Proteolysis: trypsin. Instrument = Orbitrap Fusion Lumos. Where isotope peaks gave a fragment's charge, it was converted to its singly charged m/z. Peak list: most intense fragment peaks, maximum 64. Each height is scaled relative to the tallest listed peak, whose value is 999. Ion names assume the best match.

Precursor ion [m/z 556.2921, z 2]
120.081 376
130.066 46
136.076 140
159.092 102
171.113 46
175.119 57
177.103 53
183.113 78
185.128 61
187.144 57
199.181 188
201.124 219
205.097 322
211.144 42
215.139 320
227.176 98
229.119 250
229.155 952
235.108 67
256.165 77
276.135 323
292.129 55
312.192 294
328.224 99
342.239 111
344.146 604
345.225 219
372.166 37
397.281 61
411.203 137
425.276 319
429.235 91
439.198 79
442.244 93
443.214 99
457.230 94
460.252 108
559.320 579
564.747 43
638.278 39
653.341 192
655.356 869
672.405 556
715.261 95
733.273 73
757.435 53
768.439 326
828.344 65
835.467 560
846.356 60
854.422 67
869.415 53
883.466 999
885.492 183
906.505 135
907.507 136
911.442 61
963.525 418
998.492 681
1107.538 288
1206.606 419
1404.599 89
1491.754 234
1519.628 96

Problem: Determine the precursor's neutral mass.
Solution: Mass (neutral) 1110.570 Da, computed as (m/z − 1.00728) × 2.

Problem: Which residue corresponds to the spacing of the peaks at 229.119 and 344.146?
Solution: A residue mass of 115.027, that of aspartate (D), matches the observed gap of 115.027.

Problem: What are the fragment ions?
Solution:
ion	m/z
y1 +R(+10.01)	185.128
y2 +A	256.165
y3 +W	442.244
y5 +VN	655.356
y6 +L	768.439
y7 +D	883.466
y8 +D	998.492
b2 +LD	229.119
b3 +D	344.146
b4 +L	457.230
a2	201.124
a4	429.235
internal-NWA	372.166
internal-DDLV	443.214
immonium W	159.092

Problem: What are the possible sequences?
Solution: {"LDDLVNWAR(+10.01)": "99%"}

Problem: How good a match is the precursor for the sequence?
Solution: Compared with the calculated m/z (556.2921), the error amounts to -0.1 ppm.

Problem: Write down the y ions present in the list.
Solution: y1, y2, y3, y5, y6, y7 and y8.

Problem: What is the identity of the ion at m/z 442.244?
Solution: The signal at m/z 442.244 is annotated y3: the last 3 residues (WAR), charge 1+.